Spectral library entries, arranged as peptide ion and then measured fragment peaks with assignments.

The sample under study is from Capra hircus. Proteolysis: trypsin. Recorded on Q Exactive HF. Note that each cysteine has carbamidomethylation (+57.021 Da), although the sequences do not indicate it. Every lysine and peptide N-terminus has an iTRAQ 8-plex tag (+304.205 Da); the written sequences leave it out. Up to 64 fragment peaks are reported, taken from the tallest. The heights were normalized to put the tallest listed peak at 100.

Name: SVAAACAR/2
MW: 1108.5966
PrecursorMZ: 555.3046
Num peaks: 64
110.072 15
112.087 6 immonium R-NH3
131.999 3
133.043 12 immonium C(cam)
141.104 5
143.101 3
145.100 6
147.109 9
157.097 4
158.093 10 y1-NH3
159.103 5
163.111 7
165.119 4
171.076 3
175.119 36 y1
187.108 4
201.183 19
203.184 14
204.080 6
205.190 6
212.103 4
214.120 4 internal-AAA
219.192 6
221.194 7
227.421 7
229.129 7 y2-NH3
232.075 12
245.132 4
246.157 8 y2
258.144 6
283.140 4
303.113 5 internal-AAC
305.209 5
362.232 4
374.151 3 internal-AAAC
374.231 14
382.210 3
389.159 16 y3-NH3
392.240 17 b1
406.186 6 y3
407.253 12
460.200 5 y4-NH3
463.311 5 a2
477.225 6 y4
491.308 7 b2
531.228 4 y5-NH3
548.265 9 y5
562.343 20 b3
600.276 8
619.298 23 y6
619.566 3
629.286 4
633.386 11 b4
696.379 5
704.425 9 b5
714.392 4
718.364 23 y7
805.397 100
891.425 6
945.479 5
961.493 12
963.496 20
967.505 19
969.506 9
How sure: 99%